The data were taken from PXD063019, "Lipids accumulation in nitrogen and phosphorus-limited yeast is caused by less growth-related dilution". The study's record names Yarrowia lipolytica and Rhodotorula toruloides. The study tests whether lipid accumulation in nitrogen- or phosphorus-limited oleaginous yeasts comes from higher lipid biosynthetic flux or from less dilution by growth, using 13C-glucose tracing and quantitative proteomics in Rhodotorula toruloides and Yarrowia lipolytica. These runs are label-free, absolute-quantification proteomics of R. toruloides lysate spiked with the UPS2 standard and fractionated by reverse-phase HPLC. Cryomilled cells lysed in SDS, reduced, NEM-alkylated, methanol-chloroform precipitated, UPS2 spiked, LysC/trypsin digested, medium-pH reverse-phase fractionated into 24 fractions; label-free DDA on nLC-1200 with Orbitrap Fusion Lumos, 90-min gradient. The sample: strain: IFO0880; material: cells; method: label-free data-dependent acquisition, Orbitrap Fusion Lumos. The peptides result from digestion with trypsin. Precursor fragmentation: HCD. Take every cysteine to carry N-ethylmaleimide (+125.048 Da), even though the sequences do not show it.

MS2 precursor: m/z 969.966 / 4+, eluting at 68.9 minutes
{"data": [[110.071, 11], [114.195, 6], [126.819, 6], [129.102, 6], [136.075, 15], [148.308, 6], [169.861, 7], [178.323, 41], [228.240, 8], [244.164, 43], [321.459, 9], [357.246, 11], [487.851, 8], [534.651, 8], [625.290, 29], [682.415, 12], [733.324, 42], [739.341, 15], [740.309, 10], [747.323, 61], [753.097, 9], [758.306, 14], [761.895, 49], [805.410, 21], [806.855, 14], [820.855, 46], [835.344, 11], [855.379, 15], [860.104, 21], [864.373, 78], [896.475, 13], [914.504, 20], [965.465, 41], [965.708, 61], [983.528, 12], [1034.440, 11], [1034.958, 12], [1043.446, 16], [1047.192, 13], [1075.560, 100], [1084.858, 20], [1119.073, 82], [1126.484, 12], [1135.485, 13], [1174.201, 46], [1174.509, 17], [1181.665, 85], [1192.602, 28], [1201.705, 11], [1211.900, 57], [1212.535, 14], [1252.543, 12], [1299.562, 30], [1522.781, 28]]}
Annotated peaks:
- 244.164: y2 +PK
- 357.246: y3 +L
- 682.415: y6 +PVE
- 1201.705: y10
- 896.475: y16++
- 983.528: y18++ +SS
- 1075.560: y20++ +PS
- 1119.073: y21++ +S
- 1192.602: y22++ +F
- 860.104: y24+++ +GH
- 1084.858: y30+++
- 625.290: b5
- 739.341: b6 +N
- 1299.562: b11
- 747.323: b13++ +GH
- 820.855: b14++ +F
- 864.373: b15++ +S
- 1043.446: b19++
- 1135.485: b21++ +PS
- 1252.543: b23++ +YA
- 1174.201: b32+++
- 1211.900: b33+++ +L
- 129.102: y1-H2O
- 855.379: b15-H2O++
- 1034.440: b19-H2O++
- 1126.484: b21-H2O++
- 965.465: precursor-H2O++++
- 965.708: precursor-NH3++++
- 110.071: Imm-H
- 136.075: Imm-Y
Interpretation: (-17.03)-QRLEDNPANYDGHFSPSSSPSYAATSYIRPVELPK
Estimated probability: 90%
Theoretical neutral mass: 3875.8391 Da
Protein match: AMP deaminase (FGENESH: predicted gene_16.110, A0A0K3CQE8)
Organism: Rhodotorula toruloides
Precursor neutral mass: 3875.835 Da
Residues the ladder does not order: Q1-D5, P7-D11, G12-H13, P16-S17, P20-S21, Y22-A23, A24-T25, S26-R29, P30-E32, P34-K35